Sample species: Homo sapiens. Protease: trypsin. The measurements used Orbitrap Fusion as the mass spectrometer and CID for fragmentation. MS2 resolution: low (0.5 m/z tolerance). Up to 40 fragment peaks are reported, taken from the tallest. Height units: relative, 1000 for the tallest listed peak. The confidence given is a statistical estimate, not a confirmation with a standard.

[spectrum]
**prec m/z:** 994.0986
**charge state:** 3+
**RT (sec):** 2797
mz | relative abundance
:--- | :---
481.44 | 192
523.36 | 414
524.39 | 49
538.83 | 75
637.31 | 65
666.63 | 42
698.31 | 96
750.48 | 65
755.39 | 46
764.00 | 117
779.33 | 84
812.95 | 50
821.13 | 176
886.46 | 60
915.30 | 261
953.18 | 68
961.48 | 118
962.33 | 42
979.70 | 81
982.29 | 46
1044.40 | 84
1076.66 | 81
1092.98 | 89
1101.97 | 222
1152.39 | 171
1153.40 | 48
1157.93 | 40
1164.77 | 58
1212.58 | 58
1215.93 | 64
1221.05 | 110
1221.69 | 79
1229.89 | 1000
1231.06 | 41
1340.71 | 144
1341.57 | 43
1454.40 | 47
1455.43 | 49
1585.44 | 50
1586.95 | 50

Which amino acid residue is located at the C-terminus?
Lysine, K.

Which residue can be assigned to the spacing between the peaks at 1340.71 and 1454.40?
The gap amounts to 113.69; the matching residue is asparagine (N) at residue mass 114.04.

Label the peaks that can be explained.
481.44	y6++
523.36	y2
524.39	y2 isotope
538.83	y7++
698.31	y10++
750.48	y4
764.00	y11++
779.33	b7
821.13	y12++
886.46	y13++
915.30	y14++
953.18	b17++
961.48	y6
962.33	y6 isotope
979.70	y15++
1044.40	y16++
1076.66	y7
1092.98	y17-NH3++ or y17-H2O++
1101.97	y17++
1152.39	b10
1153.40	b10 isotope
1157.93	y18++
1215.93	y19++
1229.89	b22++
1340.71	b12
1341.57	b12 isotope
1454.40	b13
1455.43	b13 isotope
1585.44	b14

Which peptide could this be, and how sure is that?
1. YDSGQDLDEEGMNMGDFDPNNIFK[TMT6plex], confident